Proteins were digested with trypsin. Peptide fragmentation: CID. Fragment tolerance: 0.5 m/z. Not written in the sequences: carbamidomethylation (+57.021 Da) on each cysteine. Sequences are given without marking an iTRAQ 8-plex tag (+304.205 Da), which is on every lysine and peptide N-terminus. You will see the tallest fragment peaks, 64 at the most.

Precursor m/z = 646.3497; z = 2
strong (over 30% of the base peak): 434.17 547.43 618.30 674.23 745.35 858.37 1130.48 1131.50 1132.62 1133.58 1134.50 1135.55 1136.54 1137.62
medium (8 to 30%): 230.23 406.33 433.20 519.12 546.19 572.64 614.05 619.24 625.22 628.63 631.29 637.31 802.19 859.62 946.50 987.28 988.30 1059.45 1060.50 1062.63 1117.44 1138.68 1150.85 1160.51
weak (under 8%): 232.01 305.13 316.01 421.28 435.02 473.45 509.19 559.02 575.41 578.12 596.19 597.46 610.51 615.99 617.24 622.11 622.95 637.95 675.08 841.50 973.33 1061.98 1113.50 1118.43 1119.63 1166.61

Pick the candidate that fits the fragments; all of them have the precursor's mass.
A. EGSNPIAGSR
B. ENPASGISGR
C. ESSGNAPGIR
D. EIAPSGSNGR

D, i.e. EIAPSGSNGR.

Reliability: 99%
Peak labels: 232.01 y2 | 406.33 a1 | 433.20 y4 | 434.17 b1 | 435.02 b1+i | 547.43 b2 | 618.30 b3 | 619.24 b3+i | 637.31 precursor-18(2+) | 674.23 y7 | 675.08 y7+i | 745.35 y8 | 858.37 y9 | 946.50 b7 | 1060.50 b8 | 1117.44 b9 | 1118.43 b9+i